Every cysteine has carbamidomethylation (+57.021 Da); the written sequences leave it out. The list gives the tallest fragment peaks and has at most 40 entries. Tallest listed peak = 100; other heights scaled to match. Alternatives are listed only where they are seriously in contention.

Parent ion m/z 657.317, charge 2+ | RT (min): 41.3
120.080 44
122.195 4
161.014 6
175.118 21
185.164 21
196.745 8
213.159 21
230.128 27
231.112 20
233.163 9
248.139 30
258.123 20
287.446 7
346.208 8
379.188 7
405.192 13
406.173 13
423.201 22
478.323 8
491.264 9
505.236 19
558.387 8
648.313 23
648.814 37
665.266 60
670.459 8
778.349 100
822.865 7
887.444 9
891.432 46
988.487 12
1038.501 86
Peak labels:
mz,ion
778.349,y(7)
1038.501,y(9)
665.266,y(6)
891.432,y(8)
120.080,imm(F)
248.139,a(2)
648.313,p-H2O++
423.201,b(3)
175.118,y(1)
258.123,b(2)-H2O
505.236,y(5)
405.192,b(3)-H2O
406.173,b(3)-NH3
Suggested sequence: QFFILCSGADR (prob. 99%)
PTMs: only the fixed ones
Formula: C58H88N16O17S
Bonds covered: 6 of 10
Protein match: DUF4407 domain-containing protein (Fjoh_1369, A5FK71)
Location: 4-14
Organism: Flavobacterium johnsoniae
Observed mass: 1312.619 Da

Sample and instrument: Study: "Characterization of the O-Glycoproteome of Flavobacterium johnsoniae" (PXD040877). The sample analysed here came from Flavobacterium johnsoniae UW101. The sample: strain: UW101; extract: SDS-PAGE gel bands, trypsin digest. Digestion was done with trypsin. MS instrument: Orbitrap Fusion Lumos.